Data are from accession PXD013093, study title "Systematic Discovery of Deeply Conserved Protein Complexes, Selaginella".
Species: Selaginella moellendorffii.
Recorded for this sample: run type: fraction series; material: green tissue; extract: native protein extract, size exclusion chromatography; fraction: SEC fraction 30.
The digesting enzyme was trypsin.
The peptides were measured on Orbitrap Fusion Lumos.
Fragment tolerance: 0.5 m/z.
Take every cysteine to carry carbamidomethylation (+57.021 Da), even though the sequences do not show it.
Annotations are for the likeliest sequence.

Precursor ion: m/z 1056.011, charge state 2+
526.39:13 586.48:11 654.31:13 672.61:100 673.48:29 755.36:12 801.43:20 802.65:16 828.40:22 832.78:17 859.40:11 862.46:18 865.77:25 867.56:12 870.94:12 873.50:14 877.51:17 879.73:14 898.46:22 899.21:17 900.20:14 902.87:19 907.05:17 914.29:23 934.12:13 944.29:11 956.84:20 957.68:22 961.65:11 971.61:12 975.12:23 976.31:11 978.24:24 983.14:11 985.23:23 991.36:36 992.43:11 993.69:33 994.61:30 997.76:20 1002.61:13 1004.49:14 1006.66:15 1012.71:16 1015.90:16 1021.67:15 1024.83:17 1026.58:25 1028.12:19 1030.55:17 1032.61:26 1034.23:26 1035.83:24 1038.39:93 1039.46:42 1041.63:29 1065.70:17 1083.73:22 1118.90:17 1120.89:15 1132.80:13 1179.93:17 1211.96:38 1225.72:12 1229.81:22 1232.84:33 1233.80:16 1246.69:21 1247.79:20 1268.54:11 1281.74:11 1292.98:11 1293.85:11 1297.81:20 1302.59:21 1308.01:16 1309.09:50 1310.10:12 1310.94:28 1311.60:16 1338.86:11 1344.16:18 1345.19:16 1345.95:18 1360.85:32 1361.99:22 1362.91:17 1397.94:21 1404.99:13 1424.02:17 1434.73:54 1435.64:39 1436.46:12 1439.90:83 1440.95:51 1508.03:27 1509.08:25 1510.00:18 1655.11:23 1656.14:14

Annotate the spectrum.
586.48 -> b5-H2O+, 672.61 -> y5+, 673.48 -> y5+ isotope, 879.73 -> b7+, 993.69 -> b8+, 1118.90 -> y9+, 1232.84 -> y10+, 1233.80 -> y10+ isotope, 1360.85 -> y11+, 1361.99 -> y11+ isotope, 1439.90 -> b12+, 1440.95 -> b12+ isotope, 1508.03 -> y12+, 1509.08 -> y12+ isotope, 1655.11 -> y13+, 1656.14 -> y13+ isotope

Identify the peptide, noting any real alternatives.
EDLVFFQNGM(ox)LEPWLEK (secure)

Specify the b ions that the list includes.
b7, b8 and b12.